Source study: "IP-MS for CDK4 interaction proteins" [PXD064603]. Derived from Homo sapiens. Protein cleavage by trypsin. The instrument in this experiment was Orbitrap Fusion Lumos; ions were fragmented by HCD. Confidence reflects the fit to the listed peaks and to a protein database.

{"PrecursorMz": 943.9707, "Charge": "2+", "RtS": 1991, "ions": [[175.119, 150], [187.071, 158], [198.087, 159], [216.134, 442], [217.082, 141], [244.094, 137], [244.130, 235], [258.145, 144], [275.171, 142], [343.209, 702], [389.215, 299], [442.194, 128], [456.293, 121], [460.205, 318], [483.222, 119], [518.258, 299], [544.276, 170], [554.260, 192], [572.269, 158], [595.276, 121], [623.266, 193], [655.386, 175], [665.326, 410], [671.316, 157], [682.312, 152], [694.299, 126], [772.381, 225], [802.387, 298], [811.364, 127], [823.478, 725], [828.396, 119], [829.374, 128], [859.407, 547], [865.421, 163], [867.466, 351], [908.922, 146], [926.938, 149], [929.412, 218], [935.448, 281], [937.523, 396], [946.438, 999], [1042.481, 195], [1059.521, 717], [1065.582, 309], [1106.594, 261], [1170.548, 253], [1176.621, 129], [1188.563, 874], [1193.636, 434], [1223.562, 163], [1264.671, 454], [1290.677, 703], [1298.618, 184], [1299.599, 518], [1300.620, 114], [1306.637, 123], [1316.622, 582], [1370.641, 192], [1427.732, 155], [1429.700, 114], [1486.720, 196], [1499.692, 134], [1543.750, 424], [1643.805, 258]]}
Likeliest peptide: (+57.02)-SVTDYAQQNPAAQIPAR
P(correct): 50%
Also possible: SVTD(+57.02)YAQQNPAAQIPAR (5%)
Explained peaks, assuming the first:
823.48 → y8
343.21 → y3
1264.67 → y12
216.13 → a2
1193.64 → y11
937.52 → y9
460.21 → b4
1065.58 → y10
935.45 → precursor-NH3++
1643.81 → y15
244.13 → b2
623.27 → b5
655.39 → y6
1427.73 → y13
175.12 → y1
1176.62 → y11-NH3
442.19 → b4-H2O
694.30 → b6
456.29 → y4
595.28 → a5